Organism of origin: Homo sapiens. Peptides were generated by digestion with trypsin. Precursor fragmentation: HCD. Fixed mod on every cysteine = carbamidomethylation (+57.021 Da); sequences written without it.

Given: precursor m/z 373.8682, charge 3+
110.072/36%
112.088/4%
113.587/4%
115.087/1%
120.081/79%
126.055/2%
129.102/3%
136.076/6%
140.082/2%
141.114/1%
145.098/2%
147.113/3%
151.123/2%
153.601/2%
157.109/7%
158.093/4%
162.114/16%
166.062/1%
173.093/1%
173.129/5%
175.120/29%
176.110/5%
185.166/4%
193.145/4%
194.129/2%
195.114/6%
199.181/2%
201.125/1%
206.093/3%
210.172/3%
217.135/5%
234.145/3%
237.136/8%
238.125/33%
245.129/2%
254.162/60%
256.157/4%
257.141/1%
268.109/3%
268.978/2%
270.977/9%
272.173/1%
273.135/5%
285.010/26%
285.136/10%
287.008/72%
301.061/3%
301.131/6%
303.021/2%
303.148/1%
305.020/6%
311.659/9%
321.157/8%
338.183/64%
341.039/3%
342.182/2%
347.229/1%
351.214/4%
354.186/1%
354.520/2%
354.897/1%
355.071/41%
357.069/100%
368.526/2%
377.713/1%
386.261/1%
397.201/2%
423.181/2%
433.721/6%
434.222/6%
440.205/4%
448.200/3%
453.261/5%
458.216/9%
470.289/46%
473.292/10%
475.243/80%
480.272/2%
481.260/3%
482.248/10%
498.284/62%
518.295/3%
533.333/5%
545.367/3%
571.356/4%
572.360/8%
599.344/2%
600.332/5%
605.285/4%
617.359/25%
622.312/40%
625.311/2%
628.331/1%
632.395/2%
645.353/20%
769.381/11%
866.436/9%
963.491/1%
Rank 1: RPPFFHYR - 0.99
Mods: none; Chemical formula: C55H74N16O10; Calculated mass: 1118.5774 Da; Mass error: +4.8 ppm; Protein match: NADPH oxidase 5 (NOX5, Q96PH1); Species: Homo sapiens; Precursor neutral mass: 1118.583 Da
Marked peaks:
110.072	H immonium
112.088	R-NH3 immonium
120.081	F immonium
136.076	Y immonium
157.109	y1-H2O
158.093	y1-NH3
175.120	y1
176.110	b3++
195.114	internal PP
217.135	internal PF-CO
237.136	b2-NH3
238.125	y3++
245.129	internal PF
254.162	b2
257.141	internal FH-CO
273.135	internal HY-CO
285.136	internal FH
301.131	internal HY
303.148	y4-NH3++
311.659	y4++
321.157	y2-NH3
338.183	y2
342.182	internal PPF
351.214	b3
433.721	y6++
434.222	y6++ isotope
448.200	internal FHY
458.216	y3-NH3
470.289	a4
475.243	y3
480.272	b4-H2O
481.260	b4-NH3
482.248	y7++
498.284	b4
605.285	y4-NH3
617.359	a5
622.312	y4
628.331	b5-NH3
645.353	b5
769.381	y5
866.436	y6
963.491	y7